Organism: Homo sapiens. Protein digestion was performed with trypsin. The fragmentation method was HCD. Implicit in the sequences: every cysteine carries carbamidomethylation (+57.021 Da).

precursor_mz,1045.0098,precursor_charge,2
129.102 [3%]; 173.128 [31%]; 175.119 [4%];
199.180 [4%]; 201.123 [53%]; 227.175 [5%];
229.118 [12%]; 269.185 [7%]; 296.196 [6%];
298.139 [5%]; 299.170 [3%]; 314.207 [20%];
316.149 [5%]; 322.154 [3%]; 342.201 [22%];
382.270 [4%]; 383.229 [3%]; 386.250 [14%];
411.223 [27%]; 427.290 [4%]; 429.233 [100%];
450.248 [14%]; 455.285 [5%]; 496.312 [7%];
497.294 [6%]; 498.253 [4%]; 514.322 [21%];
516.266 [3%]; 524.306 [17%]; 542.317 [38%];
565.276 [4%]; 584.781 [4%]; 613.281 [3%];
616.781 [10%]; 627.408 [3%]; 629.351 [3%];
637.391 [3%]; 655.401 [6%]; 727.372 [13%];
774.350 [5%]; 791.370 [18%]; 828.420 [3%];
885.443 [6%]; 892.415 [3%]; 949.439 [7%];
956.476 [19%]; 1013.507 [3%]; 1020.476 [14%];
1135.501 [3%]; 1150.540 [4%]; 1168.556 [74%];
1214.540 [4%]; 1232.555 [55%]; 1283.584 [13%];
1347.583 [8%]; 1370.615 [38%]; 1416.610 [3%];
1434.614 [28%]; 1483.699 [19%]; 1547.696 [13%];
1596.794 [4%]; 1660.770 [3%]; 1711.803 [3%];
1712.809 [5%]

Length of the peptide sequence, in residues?
It contains 19 residues.

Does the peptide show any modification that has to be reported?
Yes, specifically oxidation on M18.

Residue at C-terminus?
Arginine, symbol R.

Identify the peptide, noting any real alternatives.
SLLDIISDPDAGTPEDKM(ox)R - 99%

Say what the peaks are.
[(173.13, "a2"), (175.12, "y1"), (199.18, "int(LL-CO)"), (201.12, "b2"), (227.18, "int(LL)"), (229.12, "int(LD)"), (296.20, "b3-H2O"), (298.14, "int(ISD-H2O)"), (314.21, "b3"), (316.15, "int(ISD)"), (322.15, "y2"), (342.20, "int(LLD)"), (386.25, "y3-CH4SO"), (411.22, "b4-H2O"), (429.23, "b4"), (450.25, "y3"), (455.29, "int(LLDI)"), (514.32, "a5"), (524.31, "b5-H2O"), (542.32, "b5"), (565.28, "y4"), (584.78, "y11-CH4SO^2"), (616.78, "y11^2"), (627.41, "a6"), (637.39, "b6-H2O"), (655.40, "b6"), (727.37, "y6-CH4SO"), (774.35, "y14^2"), (791.37, "y6"), (828.42, "y7-CH4SO"), (885.44, "y8-CH4SO"), (892.42, "y7"), (949.44, "y8"), (956.48, "y9-CH4SO"), (1020.48, "y9"), (1135.50, "y10"), (1168.56, "y11-CH4SO"), (1214.54, "y11-H2O"), (1232.56, "y11"), (1283.58, "y12-CH4SO"), (1347.58, "y12"), (1370.62, "y13-CH4SO"), (1416.61, "y13-H2O"), (1434.61, "y13"), (1483.70, "y14-CH4SO"), (1547.70, "y14"), (1660.77, "y15"), (1711.80, "y16-CH4SO"), (1712.81, "y16-CH4SO 13C")]

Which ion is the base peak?
Peak at m/z 429.233, assigned b4: the first 4 residues (SLLD), charge 1+.

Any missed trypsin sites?
Cleavage was missed after K17, for a total of 1.

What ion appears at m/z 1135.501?
That's y10 at m/z 1135.501, in other words the last 10 residues (DAGTPEDKMR), charge 1+.

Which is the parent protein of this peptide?
Sec1 family domain-containing protein 1 (SCFD1, Q8WVM8), residues 437 to 455.